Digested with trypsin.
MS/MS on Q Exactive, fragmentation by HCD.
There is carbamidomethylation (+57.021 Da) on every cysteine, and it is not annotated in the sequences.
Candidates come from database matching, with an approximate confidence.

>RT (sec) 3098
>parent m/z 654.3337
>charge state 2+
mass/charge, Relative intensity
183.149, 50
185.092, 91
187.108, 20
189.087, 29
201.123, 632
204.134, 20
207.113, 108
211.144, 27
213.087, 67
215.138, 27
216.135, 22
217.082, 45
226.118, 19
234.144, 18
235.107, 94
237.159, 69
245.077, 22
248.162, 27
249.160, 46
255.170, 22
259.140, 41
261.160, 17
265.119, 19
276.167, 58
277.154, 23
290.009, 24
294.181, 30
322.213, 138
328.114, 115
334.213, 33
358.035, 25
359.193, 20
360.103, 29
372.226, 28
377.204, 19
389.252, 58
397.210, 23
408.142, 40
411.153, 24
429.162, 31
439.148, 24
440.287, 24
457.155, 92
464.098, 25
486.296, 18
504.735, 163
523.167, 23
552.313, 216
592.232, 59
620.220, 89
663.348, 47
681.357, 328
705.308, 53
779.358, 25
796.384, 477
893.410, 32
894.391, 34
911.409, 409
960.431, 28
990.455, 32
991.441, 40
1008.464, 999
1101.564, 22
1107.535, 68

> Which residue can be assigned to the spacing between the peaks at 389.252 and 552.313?
That is a gap of 163.061, so it matches tyrosine (Y) (residue mass 163.063).

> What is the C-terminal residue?
Arginine [R].

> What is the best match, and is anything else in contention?
SLVPDDEYLTR
Certainty: 90%

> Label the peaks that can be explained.
1008.464 [y8], 201.123 [b2], 796.384 [y6], 911.409 [y7], 681.357 [y5], 552.313 [y4], 504.735 [y8 2+], 328.114 [int(PDD)], 457.155 [int(PDDE)], 185.092 [int(PD-CO)], 620.220 [int(PDDEY)], 1107.535 [y9], 213.087 [int(PD)], 389.252 [y3], 276.167 [y2], 663.348 [y5-H2O], 249.160 [int(YL-CO)], 217.082 [int(DE-CO)], 259.140 [y2-NH3], 408.142 [int(DEY)], 991.441 [y8-NH3], 894.391 [y7-NH3], 990.455 [y8-H2O], 360.103 [int(DDE)], 372.226 [y3-NH3], 215.138 [int(LT)], 779.358 [y6-NH3], 523.167 [int(DDEY)], 277.154 [int(YL)], 245.077 [int(DE)]